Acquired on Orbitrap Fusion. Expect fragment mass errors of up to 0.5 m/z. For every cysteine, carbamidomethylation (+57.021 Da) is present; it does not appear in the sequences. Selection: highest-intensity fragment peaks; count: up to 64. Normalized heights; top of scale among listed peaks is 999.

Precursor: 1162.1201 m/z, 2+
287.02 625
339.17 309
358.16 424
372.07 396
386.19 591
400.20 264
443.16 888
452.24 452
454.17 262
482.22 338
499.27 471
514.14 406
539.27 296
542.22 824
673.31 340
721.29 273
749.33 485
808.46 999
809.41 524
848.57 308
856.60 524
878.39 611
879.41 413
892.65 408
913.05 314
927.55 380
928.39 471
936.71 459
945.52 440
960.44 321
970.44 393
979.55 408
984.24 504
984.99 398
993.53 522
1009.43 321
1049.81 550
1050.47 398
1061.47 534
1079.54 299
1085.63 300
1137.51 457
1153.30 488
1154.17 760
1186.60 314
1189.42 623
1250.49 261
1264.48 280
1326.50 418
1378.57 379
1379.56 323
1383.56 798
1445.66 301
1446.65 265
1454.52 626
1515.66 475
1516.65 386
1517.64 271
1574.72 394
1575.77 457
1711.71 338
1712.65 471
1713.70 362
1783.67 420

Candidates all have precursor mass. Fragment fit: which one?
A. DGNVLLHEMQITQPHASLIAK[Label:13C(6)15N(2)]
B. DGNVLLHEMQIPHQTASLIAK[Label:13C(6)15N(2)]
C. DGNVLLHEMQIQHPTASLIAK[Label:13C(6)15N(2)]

C, that is, DGNVLLHEMQIQHPTASLIAK[Label:13C(6)15N(2)]. Matched ions (b and y): 21 for A, 21 for B and 25 for C.

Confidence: 99%
Annotation: 287.02 is b(3), 339.17 is y(3), 358.16 is a(4), 386.19 is b(4), 452.24 is y(4), 482.22 is b(5)-NH3, 499.27 is b(5), 539.27 is y(5), 721.29 is a(7), 749.33 is b(7), 808.46 is y(8), 809.41 is y(8) 13C, 856.60 is y(15)²⁺, 878.39 is b(8), 879.41 is b(8) 13C, 913.05 is y(16)²⁺, 945.52 is y(9), 1009.43 is b(9), 1137.51 is b(10), 1153.30 is precursor-H2O²⁺, 1186.60 is y(11), 1250.49 is b(11), 1378.57 is b(12), 1379.56 is b(12) 13C, 1445.66 is y(13), 1446.65 is y(13) 13C, 1515.66 is b(13), 1516.65 is b(13) 13C, 1574.72 is y(14), 1575.77 is y(14) 13C, 1711.71 is y(15)